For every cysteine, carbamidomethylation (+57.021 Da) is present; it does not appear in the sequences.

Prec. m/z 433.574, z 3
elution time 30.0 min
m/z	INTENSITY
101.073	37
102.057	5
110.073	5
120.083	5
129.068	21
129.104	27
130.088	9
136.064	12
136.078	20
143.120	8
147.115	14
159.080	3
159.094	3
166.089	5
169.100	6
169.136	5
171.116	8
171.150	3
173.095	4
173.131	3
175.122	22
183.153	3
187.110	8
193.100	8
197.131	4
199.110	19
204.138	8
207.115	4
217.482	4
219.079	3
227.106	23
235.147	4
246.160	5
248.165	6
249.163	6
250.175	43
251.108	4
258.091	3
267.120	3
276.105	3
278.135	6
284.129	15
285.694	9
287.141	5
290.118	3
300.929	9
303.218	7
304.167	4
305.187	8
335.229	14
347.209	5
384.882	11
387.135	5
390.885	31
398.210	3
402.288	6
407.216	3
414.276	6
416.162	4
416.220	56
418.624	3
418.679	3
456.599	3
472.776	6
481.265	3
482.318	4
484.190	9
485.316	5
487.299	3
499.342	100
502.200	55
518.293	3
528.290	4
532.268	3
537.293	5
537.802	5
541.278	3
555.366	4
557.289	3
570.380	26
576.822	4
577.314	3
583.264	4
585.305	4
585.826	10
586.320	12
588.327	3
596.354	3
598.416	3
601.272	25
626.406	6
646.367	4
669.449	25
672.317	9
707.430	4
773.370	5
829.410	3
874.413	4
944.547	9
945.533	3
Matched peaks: y(4)+ 499.342; PEGW(+31.99) internal 502.200; y(4)++ 250.175; a(2)+ 101.073; y(10)+++ 390.885; y(5)+ 570.380; PEGW(+31.99)V internal 601.272; y(6)+ 669.449; y(1)+ 175.122; b(2)+ 129.068; PEG internal 284.129; y(6)++ 335.229; y(10)++ 585.826; y(5)++ 285.694; y(8)+ 944.547; y(2)+ 303.218; y(8)++ 472.776; y(3)+ 402.288; imm E 102.057; y(9)-H2O++ 528.290; y(10)-H2O++ 576.822; y(4)-NH3+ 482.318; imm W 159.094; y(10)-NH3++ 577.314
Peptide: GAPEGW(+31.99)VAPVKR
Match confidence: fairly high
Mods: dioxidation on W6
Matched intensity: 49%
Backbone bonds with an ion: 8 of 11
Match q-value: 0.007
Stretches of unproven order: G1-A2, P3-E4, G5-W6

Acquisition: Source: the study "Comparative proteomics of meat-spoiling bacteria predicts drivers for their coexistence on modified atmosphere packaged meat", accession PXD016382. The proteins underwent trypsin digestion. Tandem mass spectra were obtained on Q Exactive HF-X by means of HCD fragmentation.